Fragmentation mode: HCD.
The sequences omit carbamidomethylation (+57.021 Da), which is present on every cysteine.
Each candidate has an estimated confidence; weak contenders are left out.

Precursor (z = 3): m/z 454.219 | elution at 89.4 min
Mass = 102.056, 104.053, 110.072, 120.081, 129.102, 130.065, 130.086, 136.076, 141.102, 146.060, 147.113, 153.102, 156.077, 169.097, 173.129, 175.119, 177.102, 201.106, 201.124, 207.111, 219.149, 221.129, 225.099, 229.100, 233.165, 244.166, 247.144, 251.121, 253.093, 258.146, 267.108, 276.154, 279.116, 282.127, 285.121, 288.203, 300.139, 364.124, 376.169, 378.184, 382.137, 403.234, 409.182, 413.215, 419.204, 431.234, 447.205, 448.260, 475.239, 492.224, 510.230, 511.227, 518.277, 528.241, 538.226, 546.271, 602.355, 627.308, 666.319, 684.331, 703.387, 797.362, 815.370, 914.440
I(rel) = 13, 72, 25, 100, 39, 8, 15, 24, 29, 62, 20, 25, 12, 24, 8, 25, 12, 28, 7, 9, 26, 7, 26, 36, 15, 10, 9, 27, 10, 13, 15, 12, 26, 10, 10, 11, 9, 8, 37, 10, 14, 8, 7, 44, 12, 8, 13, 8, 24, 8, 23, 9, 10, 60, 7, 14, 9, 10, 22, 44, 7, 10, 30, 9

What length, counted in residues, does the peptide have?
Residue count: 12.

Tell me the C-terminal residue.
Lysine [K].

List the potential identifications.
APMFVMGVN[+0.9840]HEK [0.99]

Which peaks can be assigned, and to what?
* 102.056 = imm E
* 104.053 = imm M
* 110.072 = imm H
* 120.081 = imm F
* 129.102 = y(1)-H2O
* 130.086 = y(1)-NH3
* 141.102 = a(2)
* 147.113 = y(1)
* 169.097 = b(2)
* 201.106 = PM-CO internal
* 207.111 = y(3)²⁺
* 219.149 = FV-CO internal
* 225.099 = N[+0.9840]H-CO internal
* 229.100 = PM internal
* 247.144 = FV internal
* 251.121 = MF-CO internal
* 253.093 = N[+0.9840]H internal
* 258.146 = y(2)-H2O
* 267.108 = HE internal
* 276.154 = y(2)
* 279.116 = MF internal
* 282.127 = b(3)-H2O
* 300.139 = b(3)
* 364.124 = N[+0.9840]HE-H2O internal
* 376.169 = PMF internal
* 378.184 = MFV internal
* 382.137 = N[+0.9840]HE internal
* 409.182 = GVN[+0.9840]H internal
* 413.215 = y(3)
* 447.205 = b(4)
* 475.239 = PMFV internal
* 510.230 = y(4)-H2O
* 518.277 = a(5)
* 528.241 = y(4)
* 546.271 = b(5)
* 627.308 = y(5)
* 666.319 = y(6)-H2O
* 684.331 = y(6)
* 797.362 = y(7)-H2O
* 815.370 = y(7)
* 914.440 = y(8)

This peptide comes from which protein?
Glyceraldehyde-3-phosphate dehydrogenase (GAPDH, P04406), residues 128 to 139.

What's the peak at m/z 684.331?
What appears at m/z 684.331 is y(6), namely the last 6 residues (GVNHEK), charge 1+.

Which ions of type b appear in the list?
b2, b3, b4 and b5.

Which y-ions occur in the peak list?
y1, y2, y3, y4, y5, y6, y7 and y8.